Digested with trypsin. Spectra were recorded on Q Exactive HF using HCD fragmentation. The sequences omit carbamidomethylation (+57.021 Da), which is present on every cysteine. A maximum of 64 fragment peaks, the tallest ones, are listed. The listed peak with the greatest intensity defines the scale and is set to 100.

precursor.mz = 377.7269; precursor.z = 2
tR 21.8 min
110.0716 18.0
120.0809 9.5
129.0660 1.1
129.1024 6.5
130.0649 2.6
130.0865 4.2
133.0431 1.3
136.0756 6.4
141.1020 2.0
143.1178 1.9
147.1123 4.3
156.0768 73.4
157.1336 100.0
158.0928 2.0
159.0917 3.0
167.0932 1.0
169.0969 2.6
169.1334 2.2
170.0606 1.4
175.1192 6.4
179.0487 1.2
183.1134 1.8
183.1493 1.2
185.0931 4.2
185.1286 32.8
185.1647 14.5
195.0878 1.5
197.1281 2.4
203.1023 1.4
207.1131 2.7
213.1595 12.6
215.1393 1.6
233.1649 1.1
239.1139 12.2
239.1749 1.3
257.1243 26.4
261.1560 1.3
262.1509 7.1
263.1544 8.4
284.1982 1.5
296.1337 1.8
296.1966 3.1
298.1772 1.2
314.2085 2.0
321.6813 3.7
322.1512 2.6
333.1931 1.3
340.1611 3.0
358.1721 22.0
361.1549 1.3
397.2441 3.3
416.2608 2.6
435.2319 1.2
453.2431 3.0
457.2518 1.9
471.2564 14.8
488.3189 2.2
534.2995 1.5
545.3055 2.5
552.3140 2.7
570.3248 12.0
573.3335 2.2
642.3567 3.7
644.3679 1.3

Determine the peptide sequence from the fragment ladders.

The precursor has m/z 377.7269 and charge 2+, which gives a neutral mass of 753.439 Da.

y ladder, starting at 19.018 for water plus a proton, read from the C-terminus:
y1 156.0768: +137.0590 = H
y2 257.1243: +101.0475 = T
y3 358.1721: +101.0478 = T
y4 471.2564: +113.0843 = L/I
y5 570.3248: +99.0684 = V
Intact peptide (MH+) less the final y ion: 184.12 = a gap consistent with A + L/I

The b ladder begins at 1.007 (a proton) and is read from the N-terminus:
b2 185.1286: +184.1213 = a gap consistent with A + L/I
b3 284.1982: +99.0696 = V

Sequence with mass gaps: {184.1213}VLTTH. Each L may be isoleucine.

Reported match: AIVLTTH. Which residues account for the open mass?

184.1213 = AI (calculated 184.121)
Peptide mass: 753.438 Da (calculated).

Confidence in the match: confident, 98%
Assignments: y1+ = 156.0768 | y2+ = 257.1243 | y3+ = 358.1721 | y4+ = 471.2564 | y5+ = 570.3248 | b2+ = 185.1286 | b3+ = 284.1982 | y2-H2O+ = 239.1139 | y3-H2O+ = 340.1611 | y4-H2O+ = 453.2431 | y5-H2O+ = 552.3140 | a2+ = 157.1336 | int(TT-H2O) = 185.0931 | int(IV-CO) = 185.1647 | int(LT-H2O) = 197.1281 | int(TT) = 203.1023 | int(IV) = 213.1595 | int(LT) = 215.1393 | int(VLT-H2O) = 296.1966 | int(VLT) = 314.2085 | Imm-H = 110.0716